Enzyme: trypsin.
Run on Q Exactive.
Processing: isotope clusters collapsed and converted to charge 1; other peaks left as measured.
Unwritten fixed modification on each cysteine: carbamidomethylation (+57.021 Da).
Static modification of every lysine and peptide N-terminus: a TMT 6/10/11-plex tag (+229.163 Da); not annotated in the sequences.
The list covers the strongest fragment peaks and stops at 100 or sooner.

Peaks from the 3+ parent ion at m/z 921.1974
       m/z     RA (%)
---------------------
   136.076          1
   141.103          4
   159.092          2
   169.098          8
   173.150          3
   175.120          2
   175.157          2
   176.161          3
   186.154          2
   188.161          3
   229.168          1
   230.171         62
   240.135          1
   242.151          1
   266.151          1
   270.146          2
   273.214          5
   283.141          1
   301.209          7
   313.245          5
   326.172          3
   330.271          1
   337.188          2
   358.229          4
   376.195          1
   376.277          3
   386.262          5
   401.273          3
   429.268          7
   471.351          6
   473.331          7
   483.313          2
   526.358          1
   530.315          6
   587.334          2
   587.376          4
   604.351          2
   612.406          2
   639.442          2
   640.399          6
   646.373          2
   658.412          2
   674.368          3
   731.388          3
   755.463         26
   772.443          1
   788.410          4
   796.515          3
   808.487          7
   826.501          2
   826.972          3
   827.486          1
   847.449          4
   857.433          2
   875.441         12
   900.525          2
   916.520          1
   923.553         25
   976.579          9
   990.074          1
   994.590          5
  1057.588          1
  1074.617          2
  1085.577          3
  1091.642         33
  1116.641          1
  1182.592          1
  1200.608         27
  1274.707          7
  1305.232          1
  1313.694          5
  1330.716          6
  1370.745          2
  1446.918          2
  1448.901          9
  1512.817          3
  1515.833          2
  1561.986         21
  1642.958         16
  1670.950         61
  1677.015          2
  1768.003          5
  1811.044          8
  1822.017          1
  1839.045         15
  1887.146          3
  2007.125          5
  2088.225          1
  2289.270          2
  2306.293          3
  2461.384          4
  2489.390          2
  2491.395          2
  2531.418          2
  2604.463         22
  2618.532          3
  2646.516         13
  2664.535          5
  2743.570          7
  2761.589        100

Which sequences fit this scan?
AGATGSGGSPLDLKPAPAPANKP
Match probability: 0.99

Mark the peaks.
2761.589 → prec
230.171 → tag ion
1670.950 → b14
1091.642 → y9
1200.608 → b12
755.463 → y5
923.553 → y7
1561.986 → y11
1642.958 → a14
1839.045 → b16
2646.516 → b22
875.441 → b9
1448.901 → y10
1811.044 → a16
169.098 → int PA
301.209 → b1
429.268 → b3
808.487 → int PAPANK
473.331 → y2
640.399 → y4-H2O
530.315 → b4
471.351 → int LK
273.214 → a1
1313.694 → b13
994.590 → y8
2007.125 → b18
1768.003 → b15
847.449 → a9
587.376 → y3
358.229 → b2
2461.384 → y22
788.410 → b8
141.103 → int PA-CO
2618.532 → a22
1887.146 → y14
674.368 → b6
826.972 → b14-H2O++
731.388 → b7
326.172 → int PLD
401.273 → a3
1085.577 → b11
796.515 → int PLDLK
658.412 → y4
337.188 → int PAPA
857.433 → b9-H2O
587.334 → b5
826.501 → y6
2289.270 → b21
639.442 → int LKPA
1677.015 → y12
1074.617 → y9-NH3
646.373 → a6
1182.592 → b12-H2O
2088.225 → y17
1116.641 → y19++
526.358 → int KPA
1057.588 → a11
266.151 → int PAP
283.141 → int PAN
1822.017 → b16-NH3
240.135 → int APA

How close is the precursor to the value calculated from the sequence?
With a calculated m/z of 921.1987, the error comes to -1.4 ppm.

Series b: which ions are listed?
b1, b2, b3, b4, b5, b6, b7, b8, b9, b11, b12, b13, b14, b15, b16, b18, b21 and b22.

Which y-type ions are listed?
y2, y3, y4, y5, y6, y7, y8, y9, y10, y11, y12, y14, y17, y19 and y22.